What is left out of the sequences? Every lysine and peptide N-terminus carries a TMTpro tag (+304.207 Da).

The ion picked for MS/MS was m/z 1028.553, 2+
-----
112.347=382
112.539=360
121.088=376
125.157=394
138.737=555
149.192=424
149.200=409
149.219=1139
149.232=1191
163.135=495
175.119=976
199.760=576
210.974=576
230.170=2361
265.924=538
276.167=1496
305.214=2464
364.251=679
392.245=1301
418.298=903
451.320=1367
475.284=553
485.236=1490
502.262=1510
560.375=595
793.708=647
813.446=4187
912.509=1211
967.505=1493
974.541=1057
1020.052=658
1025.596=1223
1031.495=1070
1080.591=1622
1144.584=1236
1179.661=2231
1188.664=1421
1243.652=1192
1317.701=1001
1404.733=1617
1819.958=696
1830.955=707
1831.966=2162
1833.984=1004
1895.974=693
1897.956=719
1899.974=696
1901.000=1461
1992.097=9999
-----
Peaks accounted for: 175.119: y1 +R, 276.167: y2 +T, 502.262: y4 +PE, 813.446: y7 +PLT, 912.509: y8 +V, 1025.596: y9 +I, 1188.664: y10 +Y, 1317.701: y11 +E, 1404.733: y12 +S, 392.245: b1 +S, 1031.495: b6, 1144.584: b7 +I, 1243.652: b8 +V, 485.236: y4-17, 475.284: b2-64, 967.505: b6-64, 1080.591: b7-64, 1179.661: b8-64, 364.251: a1, 305.214: intact tag
What it could be:
- SM(ox)LSEYIVPLTPETR, secure
Modified residues: oxidation on M2
Chemical formula: C85[13C]7H151N19[15N]2O29S
Monoisotopic mass: 2055.0883 Da
Explained intensity: 47%
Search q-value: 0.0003
Source protein: Ryanodine receptor 1 (Ryr1, E9PZQ0)
Protein's organism: Mus musculus
Measured neutral mass: 2055.091 Da

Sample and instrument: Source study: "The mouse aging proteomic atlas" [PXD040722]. Origin (species): Mus musculus. Experimental condition: strain: C57BL/6J; genotype: wild type; mixed in run: ages 6, 15, 24 and 30 months. Protease: trypsin. Mass spectrometer: Orbitrap Fusion Lumos.